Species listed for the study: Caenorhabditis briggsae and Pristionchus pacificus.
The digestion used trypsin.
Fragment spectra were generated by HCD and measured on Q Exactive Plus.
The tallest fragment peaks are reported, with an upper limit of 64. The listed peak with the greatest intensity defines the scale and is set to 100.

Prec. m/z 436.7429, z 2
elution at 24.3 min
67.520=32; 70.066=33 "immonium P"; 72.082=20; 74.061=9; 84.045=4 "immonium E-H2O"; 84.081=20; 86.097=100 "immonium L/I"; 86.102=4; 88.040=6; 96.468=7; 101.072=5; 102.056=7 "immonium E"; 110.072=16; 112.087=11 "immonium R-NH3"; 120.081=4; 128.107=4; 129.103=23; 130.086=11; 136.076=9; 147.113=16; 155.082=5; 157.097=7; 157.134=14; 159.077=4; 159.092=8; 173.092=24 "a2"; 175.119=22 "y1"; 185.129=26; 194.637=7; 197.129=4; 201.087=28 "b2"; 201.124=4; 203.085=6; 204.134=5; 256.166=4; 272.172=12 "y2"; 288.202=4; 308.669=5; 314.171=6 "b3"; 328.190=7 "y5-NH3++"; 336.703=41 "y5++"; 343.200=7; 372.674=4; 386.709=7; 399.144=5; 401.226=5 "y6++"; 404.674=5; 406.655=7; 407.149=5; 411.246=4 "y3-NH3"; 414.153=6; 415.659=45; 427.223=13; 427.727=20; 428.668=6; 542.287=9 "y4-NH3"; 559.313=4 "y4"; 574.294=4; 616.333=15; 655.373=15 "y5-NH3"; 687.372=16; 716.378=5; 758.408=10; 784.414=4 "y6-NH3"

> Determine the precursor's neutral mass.
Mass (neutral) 871.471 Da, computed as (m/z − 1.00728) × 2.

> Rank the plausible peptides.
AELMRPR
Match confidence: 0.90

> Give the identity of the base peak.
The peak at m/z 86.097 comes from immonium L/I, that is, the immonium ion of leucine or isoleucine.

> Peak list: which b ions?
b2 and b3.

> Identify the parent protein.
Phosphoenolpyruvate carboxykinase [GTP] (L3Y34_015006, A0AAE9J2V0, Caenorhabditis briggsae), residues 65 to 71 (other genes whose proteins hold it: 3).